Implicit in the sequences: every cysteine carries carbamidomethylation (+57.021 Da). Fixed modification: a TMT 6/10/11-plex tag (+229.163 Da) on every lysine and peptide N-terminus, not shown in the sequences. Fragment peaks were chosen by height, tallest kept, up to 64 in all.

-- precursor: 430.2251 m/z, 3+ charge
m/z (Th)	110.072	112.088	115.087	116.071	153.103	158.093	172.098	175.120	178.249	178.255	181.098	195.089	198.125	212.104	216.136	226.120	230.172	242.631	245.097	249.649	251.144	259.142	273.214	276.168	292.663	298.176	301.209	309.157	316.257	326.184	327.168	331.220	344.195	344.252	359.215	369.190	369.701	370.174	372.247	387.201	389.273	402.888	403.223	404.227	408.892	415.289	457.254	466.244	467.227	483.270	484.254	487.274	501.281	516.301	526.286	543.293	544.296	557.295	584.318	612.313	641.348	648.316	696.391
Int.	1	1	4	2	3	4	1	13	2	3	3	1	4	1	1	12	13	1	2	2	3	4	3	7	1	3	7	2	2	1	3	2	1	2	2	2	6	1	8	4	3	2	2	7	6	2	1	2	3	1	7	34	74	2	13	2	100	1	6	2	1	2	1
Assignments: [(175.120, "y1 +R"), (276.168, "y2 +T"), (404.227, "y3 +Q"), (501.281, "y4 +P"), (251.144, "y4(2+)"), (648.316, "y5 +M[+15.9949]"), (301.209, "b1 +A"), (372.247, "b2 +A"), (487.274, "b3 +D"), (544.296, "b4 +G"), (641.348, "b5 +P"), (158.093, "y1-NH3"), (259.142, "y2-NH3"), (387.201, "y3-NH3"), (483.270, "y4-H2O"), (484.254, "y4-NH3"), (242.631, "y4-NH3(2+)"), (584.318, "y5-CH4SO"), (526.286, "b4-H2O"), (273.214, "a1"), (344.252, "a2"), (516.301, "a4"), (408.892, "precursor-CH4SO(3+)"), (198.125, "internal-PQ-CO"), (226.120, "internal-PQ"), (245.097, "internal-PM[+15.9949]"), (309.157, "internal-PQT-H2O"), (327.168, "internal-PQT"), (112.088, "immonium R-NH3"), (230.172, "tag ion")]
Candidate sequences:
- AADGPM[+15.9949]PQTR (0.99)
Precursor mass error: +7.0 ppm; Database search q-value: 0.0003; From protein: Elongation factor Tu (tuf, B8G1W4); Taxon: Desulfitobacterium hafniense; Observed mass: 1287.653 Da; Peptide ends: one end was not made by the enzyme; Stretches of unproven order: none

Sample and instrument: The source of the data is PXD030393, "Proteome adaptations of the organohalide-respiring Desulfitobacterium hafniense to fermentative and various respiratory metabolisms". The sample is from Desulfitobacterium hafniense DCB-2. Sample conditions: strain: DCB-2; material: cells; extract: OFF-Gel peptide fraction; fraction: 07. Protein cleavage by trypsin. Fragmentation by HCD; spectra measured on Orbitrap Fusion Lumos.